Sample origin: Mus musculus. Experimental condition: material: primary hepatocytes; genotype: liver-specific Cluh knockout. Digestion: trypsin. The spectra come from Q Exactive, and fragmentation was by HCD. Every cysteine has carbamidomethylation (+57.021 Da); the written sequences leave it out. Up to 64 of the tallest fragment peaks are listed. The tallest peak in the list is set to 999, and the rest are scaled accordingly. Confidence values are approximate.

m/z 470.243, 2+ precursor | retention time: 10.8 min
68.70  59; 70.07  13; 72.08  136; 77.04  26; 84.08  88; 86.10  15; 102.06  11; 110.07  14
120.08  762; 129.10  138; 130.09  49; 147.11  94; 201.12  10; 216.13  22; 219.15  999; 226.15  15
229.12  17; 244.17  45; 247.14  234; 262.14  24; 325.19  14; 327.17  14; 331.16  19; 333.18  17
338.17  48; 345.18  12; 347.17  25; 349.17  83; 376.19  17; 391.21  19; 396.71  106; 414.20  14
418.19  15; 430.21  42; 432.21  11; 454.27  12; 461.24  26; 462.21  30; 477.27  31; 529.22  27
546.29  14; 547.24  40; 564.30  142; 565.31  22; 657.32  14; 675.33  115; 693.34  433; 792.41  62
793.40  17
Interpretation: FVESKSDK
Estimated confidence: 0.99
Chemical formula: C41H66N10O15
Calculated mass: 938.4709 Da
Protein match: Methylmalonate-semialdehyde/malonate-semialdehyde dehydrogenase [acylating], mitochondrial (Aldh6a1, Q9EQ20)
Protein's organism: Mus musculus
Measured neutral mass: 938.471 Da
Order not fixed by the main ion series: none
Explained peaks:
immonium V: 72.08
immonium K-NH3: 84.08
immonium E: 102.06
immonium F: 120.08
y1-H2O: 129.10
y1-NH3: 130.09
y1: 147.11
int. VE-CO: 201.12
int. SK: 216.13
a2: 219.15
int. VE: 229.12
b2: 247.14
y2: 262.14
int. ESK-H2O: 327.17
y3-H2O: 331.16
y6-H2O++: 338.17
int. ESK: 345.18
y6++: 347.17
y3: 349.17
b3: 376.19
y7++: 396.71
int. SKSD: 418.19
int. ESKS: 432.21
precursor-H2O++: 461.24
y4: 477.27
y5-H2O: 546.29
y5: 564.30
y6-H2O: 675.33
y6: 693.34
y7: 792.41